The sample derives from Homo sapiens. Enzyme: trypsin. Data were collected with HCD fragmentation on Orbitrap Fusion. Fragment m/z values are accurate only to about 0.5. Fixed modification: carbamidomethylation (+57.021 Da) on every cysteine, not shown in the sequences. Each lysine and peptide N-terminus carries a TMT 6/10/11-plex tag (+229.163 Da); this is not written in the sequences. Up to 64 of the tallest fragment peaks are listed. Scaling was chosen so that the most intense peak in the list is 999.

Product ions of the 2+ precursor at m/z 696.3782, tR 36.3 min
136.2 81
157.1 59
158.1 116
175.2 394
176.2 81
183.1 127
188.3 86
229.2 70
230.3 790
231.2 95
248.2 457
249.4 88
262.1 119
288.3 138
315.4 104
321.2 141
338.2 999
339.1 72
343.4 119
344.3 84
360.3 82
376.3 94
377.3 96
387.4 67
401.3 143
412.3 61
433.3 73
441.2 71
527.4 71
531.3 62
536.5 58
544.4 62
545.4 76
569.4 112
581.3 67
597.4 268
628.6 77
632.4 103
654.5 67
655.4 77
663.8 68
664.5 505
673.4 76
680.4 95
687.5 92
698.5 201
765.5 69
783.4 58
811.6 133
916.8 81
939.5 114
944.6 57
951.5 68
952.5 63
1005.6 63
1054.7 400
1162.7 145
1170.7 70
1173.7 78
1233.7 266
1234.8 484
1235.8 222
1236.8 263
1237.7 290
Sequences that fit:
1) GGGPVTLQDYR (0.99)
Mods: only the fixed ones | Elemental formula: C58[13C]4H99N16[15N]O19 | Monoisotopic mass: 1390.7408 Da | Explained intensity: 36% | Bond coverage: 8 of 10 | From protein: Isoform 3 of Abscission/NoCut checkpoint regulator (ZFYVE19, Q96K21-3) | Organism: Homo sapiens
Peak assignments:
mz,ion
175.2,y1+
338.2,y2+
581.3,y4+
344.3,b2+
401.3,b3+
597.4,b5+
698.5,b6+
811.6,b7+
939.5,b8+
1054.7,b9+
157.1,y1-H2O+
158.1,y1-NH3+
321.2,y2-NH3+
544.4,y10-H2O++
680.4,b6-H2O+
569.4,a5+
687.5,prec-H2O++
136.2,immonium Y